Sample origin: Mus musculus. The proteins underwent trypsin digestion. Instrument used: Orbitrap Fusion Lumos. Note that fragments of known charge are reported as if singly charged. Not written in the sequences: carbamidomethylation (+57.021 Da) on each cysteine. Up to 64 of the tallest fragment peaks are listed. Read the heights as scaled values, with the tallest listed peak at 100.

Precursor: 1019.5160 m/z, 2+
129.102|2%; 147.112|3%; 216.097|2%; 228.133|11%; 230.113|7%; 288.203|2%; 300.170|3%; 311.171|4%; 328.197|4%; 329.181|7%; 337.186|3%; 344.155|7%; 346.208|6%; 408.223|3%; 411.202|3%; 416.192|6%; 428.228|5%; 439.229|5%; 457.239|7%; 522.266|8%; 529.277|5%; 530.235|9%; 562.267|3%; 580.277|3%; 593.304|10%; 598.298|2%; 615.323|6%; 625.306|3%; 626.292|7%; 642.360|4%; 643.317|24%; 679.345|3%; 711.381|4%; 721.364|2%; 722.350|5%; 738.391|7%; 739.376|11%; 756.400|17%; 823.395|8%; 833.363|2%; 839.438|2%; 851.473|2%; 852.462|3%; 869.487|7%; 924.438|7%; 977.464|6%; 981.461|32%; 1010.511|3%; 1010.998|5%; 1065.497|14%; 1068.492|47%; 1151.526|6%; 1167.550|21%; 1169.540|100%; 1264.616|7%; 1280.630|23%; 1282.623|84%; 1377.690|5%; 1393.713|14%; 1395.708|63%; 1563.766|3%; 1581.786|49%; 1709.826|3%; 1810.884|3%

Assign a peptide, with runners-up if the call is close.
INTQWLLTSGTTEANAW[+3.9949]K
Confidence: 90%
Competing matches: none in contention

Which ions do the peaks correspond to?
129.102,y1-H2O
147.112,y1
216.097,NT internal
228.133,b2
230.113,TQ internal
300.170,WL internal
311.171,b3-H2O
329.181,b3
337.186,y2
344.155,NTQ internal
408.223,y3
416.192,TQW internal
428.228,QWL internal
439.229,b4-H2O
457.239,b4
522.266,y4
529.277,TQWL internal
530.235,NTQW internal
593.304,y5
615.323,a5
625.306,b5-H2O
626.292,b5-NH3
643.317,b5
722.350,y6
738.391,b6-H2O
739.376,b6-NH3
756.400,b6
823.395,y7
851.473,b7-H2O
852.462,b7-NH3
869.487,b7
924.438,y8
981.461,y9
1010.511,p-H2O++
1010.998,p-NH3++
1068.492,y10
1151.526,y11-H2O
1169.540,y11
1264.616,y12-H2O
1282.623,y12
1377.690,y13-H2O
1395.708,y13
1563.766,y14-H2O
1581.786,y14
1810.884,y16

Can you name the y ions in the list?
y1, y2, y3, y4, y5, y6, y7, y8, y9, y10, y11, y12, y13, y14 and y16.

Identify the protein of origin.
Streptavidin (P22629, Streptomyces avidinii), residues 128 to 145.